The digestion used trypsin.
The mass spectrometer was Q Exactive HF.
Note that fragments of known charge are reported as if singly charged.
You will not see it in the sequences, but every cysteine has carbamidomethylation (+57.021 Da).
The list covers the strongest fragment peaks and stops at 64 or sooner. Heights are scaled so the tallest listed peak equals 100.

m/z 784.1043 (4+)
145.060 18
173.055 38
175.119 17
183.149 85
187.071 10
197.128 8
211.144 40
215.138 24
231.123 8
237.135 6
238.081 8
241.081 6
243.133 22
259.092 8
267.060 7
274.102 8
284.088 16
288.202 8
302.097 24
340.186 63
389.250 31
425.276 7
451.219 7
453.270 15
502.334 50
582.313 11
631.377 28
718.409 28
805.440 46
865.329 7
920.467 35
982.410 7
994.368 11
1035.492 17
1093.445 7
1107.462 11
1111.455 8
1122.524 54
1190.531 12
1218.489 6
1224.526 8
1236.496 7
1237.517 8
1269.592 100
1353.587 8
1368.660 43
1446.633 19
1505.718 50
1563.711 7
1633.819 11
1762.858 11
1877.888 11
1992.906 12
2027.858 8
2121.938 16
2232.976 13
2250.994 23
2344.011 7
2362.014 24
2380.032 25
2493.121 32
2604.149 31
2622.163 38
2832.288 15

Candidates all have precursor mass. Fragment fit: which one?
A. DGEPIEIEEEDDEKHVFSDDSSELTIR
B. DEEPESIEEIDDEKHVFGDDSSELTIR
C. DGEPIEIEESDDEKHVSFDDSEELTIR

DGEPIEIEEEDDEKHVFSDDSSELTIR, choice A.

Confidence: 99%
Assigned peaks: a_2+ = 145.06; b_2+ = 173.06; y_1+ = 175.12; internal PI-CO = 183.15; internal GE = 187.07; internal LT-H2O = 197.13; internal PI = 211.14; internal LT = 215.14; internal HV = 237.14; internal EE-H2O = 241.08; internal IE = 243.13; internal EE = 259.09; a_3+ = 274.10; b_3-H2O+ = 284.09; y_2+ = 288.20; b_3+ = 302.10; internal EPI = 340.19; y_3+ = 389.25; internal PIEI = 453.27; y_4+ = 502.33; internal PIEIE = 582.31; y_5+ = 631.38; y_6+ = 718.41; y_7+ = 805.44; y_8+ = 920.47; y_9+ = 1035.49; b_19++ = 1107.46; y_10+ = 1122.52; y_20++ = 1190.53; y_11+ = 1269.59; y_12+ = 1368.66; y_13+ = 1505.72; y_14+ = 1633.82; y_15+ = 1762.86; y_16+ = 1877.89; y_17+ = 1992.91; y_18+ = 2121.94; y_19-H2O+ = 2232.98; y_19+ = 2250.99; y_20-H2O+ = 2362.01; y_20+ = 2380.03; y_21+ = 2493.12; y_22-H2O+ = 2604.15; y_22+ = 2622.16; y_24+ = 2832.29